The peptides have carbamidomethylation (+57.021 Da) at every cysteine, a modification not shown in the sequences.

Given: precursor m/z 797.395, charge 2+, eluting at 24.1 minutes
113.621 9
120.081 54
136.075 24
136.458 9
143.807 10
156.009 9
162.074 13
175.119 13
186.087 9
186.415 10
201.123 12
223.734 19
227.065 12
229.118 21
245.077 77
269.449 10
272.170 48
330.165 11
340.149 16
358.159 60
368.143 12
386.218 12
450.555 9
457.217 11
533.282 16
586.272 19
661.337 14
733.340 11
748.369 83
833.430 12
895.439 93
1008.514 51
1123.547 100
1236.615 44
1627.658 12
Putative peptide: EDIIDLFSQFNPR
Estimated confidence: confident, 99%
Modifications: none
Theoretical neutral mass: 1592.7835 Da
Share of listed intensity explained: 80%
Stretches of unproven order: E1-D2
Annotated peaks:
F immonium: 120.081
y1: 175.119
DI-CO internal: 201.123
b2-H2O: 227.065
DI internal: 229.118
b2: 245.077
y2: 272.170
a3: 330.165
b3-H2O: 340.149
b3: 358.159
y3: 386.218
y4: 533.282
b5: 586.272
y5: 661.337
y6: 748.369
y7: 895.439
y8: 1008.514
y9: 1123.547
y10: 1236.615

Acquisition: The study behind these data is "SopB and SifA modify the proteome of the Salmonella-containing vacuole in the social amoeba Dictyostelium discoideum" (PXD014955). Species in the dataset: Dictyostelium discoideum and Salmonella enterica subsp. enterica serovar Typhimurium str. 14028S. The sample: fraction: gel slice 7. Peptides were produced with trypsin as the protease. Note that the data were acquired on Q Exactive with HCD fragmentation.